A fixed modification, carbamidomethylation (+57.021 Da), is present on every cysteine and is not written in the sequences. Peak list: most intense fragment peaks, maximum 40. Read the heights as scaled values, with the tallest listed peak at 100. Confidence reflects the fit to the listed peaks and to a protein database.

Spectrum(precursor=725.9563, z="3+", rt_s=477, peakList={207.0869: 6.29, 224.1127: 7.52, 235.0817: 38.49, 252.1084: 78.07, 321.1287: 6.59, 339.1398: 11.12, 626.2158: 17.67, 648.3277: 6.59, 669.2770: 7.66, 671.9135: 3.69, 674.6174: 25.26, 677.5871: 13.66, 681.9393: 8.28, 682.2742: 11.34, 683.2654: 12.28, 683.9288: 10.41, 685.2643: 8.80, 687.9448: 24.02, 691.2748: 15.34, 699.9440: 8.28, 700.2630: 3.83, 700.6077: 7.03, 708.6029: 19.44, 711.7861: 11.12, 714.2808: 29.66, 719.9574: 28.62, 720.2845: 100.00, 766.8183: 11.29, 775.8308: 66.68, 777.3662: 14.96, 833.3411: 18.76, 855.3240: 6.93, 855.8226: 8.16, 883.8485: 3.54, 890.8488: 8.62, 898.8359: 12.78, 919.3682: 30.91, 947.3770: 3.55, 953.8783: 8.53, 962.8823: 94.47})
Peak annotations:
mz,ion
648.3277,y5
777.3662,y6 +E
775.8308,y12^2+
833.3411,y13^2+ +D
890.8488,y14^2+ +N(deam)
919.3682,y15^2+ +G
962.8823,y16^2+ +S
687.9448,y17^3+ +H
252.1084,b2 +NH
339.1398,b3 +S
626.2158,b6 +GN(deam)D
766.8183,y12-18^2+
953.8783,y16-18^2+
235.0817,b2-17
321.1287,b3-18
898.8359,b15-17^2+
224.1127,a2
719.9574,precursor-18^3+
720.2845,precursor-17^3+
Possible peptides:
- NHSGN(deam)DERDEEDEERESK (90%)
Modifications: deamidation on N5; Elemental formula: C82H126N28O42; Precursor error: -5.2 ppm; Bond coverage: 8 of 17

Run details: The sample was obtained from Homo sapiens. Sample conditions: strain: K562; treatment: none (nuclear proteome); extract: nuclear extract, FASP digest; method: label-free, SAX fractionation; fraction: SAX pH 3. Enzyme used for proteolysis: trypsin. Spectra were acquired by HCD fragmentation.